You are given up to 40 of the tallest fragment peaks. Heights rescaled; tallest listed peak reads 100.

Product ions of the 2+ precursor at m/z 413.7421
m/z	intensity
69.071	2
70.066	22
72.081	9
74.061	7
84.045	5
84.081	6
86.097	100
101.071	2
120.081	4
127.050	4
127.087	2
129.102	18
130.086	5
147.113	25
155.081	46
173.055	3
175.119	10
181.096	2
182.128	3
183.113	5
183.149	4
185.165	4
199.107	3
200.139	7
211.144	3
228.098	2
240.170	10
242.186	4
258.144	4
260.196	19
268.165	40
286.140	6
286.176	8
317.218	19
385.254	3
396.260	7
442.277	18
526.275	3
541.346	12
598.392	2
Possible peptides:
* GDIVGPIR [firm]
Molecular formula: C36H63N11O11; Calculated monoisotopic mass: 825.4709 Da; Mass error: -1.5 ppm; Matched intensity: 62%; Backbone bonds with an ion: 5 of 7; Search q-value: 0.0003; Precursor neutral mass: 825.470 Da; Residues whose order the peaks leave open: G1-D2, P6-I7
Ions assigned:
69.071	2	none
70.066	22	immonium P
72.081	9	immonium V
74.061	7	none
84.045	5	none
84.081	6	none
86.097	100	immonium L/I
101.071	2	none
120.081	4	none
127.050	4	none
127.087	2	int. GP-CO
129.102	18	none
130.086	5	none
147.113	25	none
155.081	46	int. GP
173.055	3	b2
175.119	10	y1
181.096	2	none
182.128	3	none
183.113	5	none
183.149	4	int. PI-CO
185.165	4	none
199.107	3	none
200.139	7	none
211.144	3	int. PI
228.098	2	none
240.170	10	none
242.186	4	none
258.144	4	a3
260.196	19	none
268.165	40	int. GPI
286.140	6	b3
286.176	8	none
317.218	19	none
385.254	3	y3
396.260	7	none
442.277	18	y4
526.275	3	none
541.346	12	y5
598.392	2	none

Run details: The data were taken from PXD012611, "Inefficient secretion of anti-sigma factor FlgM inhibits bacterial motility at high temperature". The sample was taken from Escherichia coli. Sample details: run type: fraction series; material: cells; pool: peptides of all growth temperatures (37°C and 42°C); extract: high pH reversed-phase peptide fraction. enzyme=trypsin. The mass spectrometer used for acquisition was Q Exactive.